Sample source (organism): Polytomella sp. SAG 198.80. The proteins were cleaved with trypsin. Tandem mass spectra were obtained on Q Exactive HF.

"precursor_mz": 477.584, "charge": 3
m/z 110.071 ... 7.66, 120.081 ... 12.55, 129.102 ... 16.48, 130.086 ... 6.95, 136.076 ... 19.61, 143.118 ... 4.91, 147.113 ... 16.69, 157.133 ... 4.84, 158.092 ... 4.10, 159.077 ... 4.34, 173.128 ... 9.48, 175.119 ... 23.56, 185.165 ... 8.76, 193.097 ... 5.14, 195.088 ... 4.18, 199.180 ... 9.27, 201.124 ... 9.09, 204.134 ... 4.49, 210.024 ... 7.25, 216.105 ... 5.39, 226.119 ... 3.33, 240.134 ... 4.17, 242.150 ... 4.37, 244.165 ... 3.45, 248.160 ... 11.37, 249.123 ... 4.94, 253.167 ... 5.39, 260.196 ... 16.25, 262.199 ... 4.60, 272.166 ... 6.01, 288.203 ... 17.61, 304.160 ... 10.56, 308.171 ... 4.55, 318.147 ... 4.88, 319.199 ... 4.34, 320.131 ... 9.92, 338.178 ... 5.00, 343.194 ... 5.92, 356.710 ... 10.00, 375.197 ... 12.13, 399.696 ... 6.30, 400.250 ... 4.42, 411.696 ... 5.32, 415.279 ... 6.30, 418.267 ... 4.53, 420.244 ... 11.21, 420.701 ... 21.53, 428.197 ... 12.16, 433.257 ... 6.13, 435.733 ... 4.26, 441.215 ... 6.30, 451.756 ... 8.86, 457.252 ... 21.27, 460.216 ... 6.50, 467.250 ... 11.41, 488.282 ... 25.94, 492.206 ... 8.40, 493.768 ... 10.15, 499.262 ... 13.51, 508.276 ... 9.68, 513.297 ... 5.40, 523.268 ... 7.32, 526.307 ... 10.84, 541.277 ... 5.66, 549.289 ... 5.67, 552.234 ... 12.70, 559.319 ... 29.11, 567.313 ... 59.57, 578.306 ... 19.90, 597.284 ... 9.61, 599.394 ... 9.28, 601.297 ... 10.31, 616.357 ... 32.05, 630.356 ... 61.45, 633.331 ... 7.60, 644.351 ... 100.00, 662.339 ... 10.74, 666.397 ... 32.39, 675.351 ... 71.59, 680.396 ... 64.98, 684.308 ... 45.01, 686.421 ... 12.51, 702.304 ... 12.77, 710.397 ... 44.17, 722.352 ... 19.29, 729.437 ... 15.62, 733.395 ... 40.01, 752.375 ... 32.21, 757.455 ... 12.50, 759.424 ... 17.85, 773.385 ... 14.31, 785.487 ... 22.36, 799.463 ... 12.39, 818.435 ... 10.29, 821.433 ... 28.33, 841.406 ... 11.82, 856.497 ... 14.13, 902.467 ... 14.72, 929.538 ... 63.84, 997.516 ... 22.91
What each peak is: 175.119 (y1 +R), 304.160 (y2 +E), 375.197 (y3 +A), 488.282 (y4 +L), 559.319 (y5 +A), 630.356 (y6 +A), 195.088 (b2 +GH), 308.171 (b3 +L), 158.092 (y1-NH3), 597.284 (b6-H2O), 684.308 (b7-H2O), 110.071 (imm H), 136.076 (imm Y)
Plausible peptides:
  GHLGSYSVAALAER | secure
Elemental formula: C62H99N19O20 | Theoretical neutral mass: 1429.7314 Da | Share of listed intensity explained: 16% | Backbone bonds with an ion: 8 of 13 | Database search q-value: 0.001 | Precursor neutral mass: 1429.730 Da